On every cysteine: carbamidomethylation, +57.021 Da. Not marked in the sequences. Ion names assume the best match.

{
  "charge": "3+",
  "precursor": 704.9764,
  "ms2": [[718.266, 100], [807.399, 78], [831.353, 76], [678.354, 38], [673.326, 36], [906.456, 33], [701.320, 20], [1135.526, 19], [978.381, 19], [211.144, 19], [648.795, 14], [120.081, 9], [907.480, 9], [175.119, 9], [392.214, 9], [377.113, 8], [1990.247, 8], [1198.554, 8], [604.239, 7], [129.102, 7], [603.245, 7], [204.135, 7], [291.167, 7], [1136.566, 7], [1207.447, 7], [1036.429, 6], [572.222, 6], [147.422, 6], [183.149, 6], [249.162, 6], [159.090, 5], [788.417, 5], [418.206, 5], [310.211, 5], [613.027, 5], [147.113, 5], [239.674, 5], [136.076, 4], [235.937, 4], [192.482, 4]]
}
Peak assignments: 120.081: F immonium | 175.119: y1+ | 377.113: internal M(+15.99)ND | 418.206: y3+ | 603.245: b5+ | 604.239: b10++ | 678.354: y5+ | 718.266: b6+ | 807.399: y6+ | 831.353: b7+ | 906.456: y7+ | 978.381: b8+ | 1135.526: y9+ | 1207.447: b10+
Top hit: RSDDEDIM(+15.99)NDVEFLNER (confidence 99%)
Modifications: oxidation on M8 | Elemental formula: C85H133N25O36S | Explained intensity: 65% | Protein: V-type proton ATPase subunit H isoform X1 (LOC113492751, A0A7E5VD25) | Taxon: Trichoplusia ni | Measured neutral mass: 2111.907 Da

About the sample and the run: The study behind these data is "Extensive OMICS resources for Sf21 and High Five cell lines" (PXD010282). Organisms in this study: Spodoptera frugiperda and Trichoplusia ni. Digest: trypsin. The peak lists were processed by MaxQuant, which moves fragments of known charge to their 1+ m/z.